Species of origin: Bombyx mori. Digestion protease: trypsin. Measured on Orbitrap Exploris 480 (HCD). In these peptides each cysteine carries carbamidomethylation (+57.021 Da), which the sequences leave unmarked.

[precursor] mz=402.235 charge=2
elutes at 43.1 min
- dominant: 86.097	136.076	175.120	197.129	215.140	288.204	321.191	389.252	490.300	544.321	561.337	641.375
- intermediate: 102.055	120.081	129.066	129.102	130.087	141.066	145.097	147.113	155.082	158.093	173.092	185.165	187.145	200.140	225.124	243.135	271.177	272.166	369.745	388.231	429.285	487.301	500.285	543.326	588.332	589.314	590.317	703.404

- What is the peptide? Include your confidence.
  ELATTLR (prob. 95%)

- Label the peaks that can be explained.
  y1 175.120 | y2 288.204 | y3 389.252 | y4 490.300 | y5 561.337 | b2 243.135 | y1-NH3 158.093 | y2-NH3 271.177 | y5-H2O 543.326 | y5-H2O^2+ 272.166 | b2-H2O 225.124 | a1 102.055 | a2 215.140 | internal AT-CO 145.097 | internal AT-H2O 155.082 | internal AT 173.092 | imm. L/I 86.097

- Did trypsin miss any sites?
  No site was missed.

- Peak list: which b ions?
  b2.

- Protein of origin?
  GOLD domain-containing protein (101737070, A0A8R1WLI1), residues 139 to 145; the same sequence is also encoded elsewhere (other genes: 2).